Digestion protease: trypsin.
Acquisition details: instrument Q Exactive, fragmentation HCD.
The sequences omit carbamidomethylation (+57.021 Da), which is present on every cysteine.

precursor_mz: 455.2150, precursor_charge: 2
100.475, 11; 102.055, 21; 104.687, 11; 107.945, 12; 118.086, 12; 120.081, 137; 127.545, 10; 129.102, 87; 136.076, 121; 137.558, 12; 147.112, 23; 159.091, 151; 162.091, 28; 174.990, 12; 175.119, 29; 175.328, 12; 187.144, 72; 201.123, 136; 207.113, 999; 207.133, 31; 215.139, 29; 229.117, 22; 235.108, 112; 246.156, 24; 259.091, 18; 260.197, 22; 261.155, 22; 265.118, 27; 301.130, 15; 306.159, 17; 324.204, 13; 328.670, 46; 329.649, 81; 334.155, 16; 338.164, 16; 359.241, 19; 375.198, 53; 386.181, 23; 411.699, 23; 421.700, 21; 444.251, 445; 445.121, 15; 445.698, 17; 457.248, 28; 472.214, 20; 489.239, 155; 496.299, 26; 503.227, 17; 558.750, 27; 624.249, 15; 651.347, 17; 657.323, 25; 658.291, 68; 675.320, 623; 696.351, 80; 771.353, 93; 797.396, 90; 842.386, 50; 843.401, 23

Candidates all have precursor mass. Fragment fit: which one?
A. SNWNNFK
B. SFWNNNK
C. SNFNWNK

It's B: SFWNNNK.

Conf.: 99%
Marked peaks: y(1) +K 147.11, y(2) +N 261.16, y(3) +N 375.20, y(4) +N 489.24, y(5) +W 675.32, y(5)^2 338.16, y(6)^2 +F 411.70, b(2) +SF 235.11, y(1)-18 129.10, y(4)-17 472.21, y(5)-17 658.29, y(5)-17^2 329.65, a(2) 207.11, internal WN 301.13, internal FW-28 306.16, internal FW 334.16, imm. F 120.08, imm. W 159.09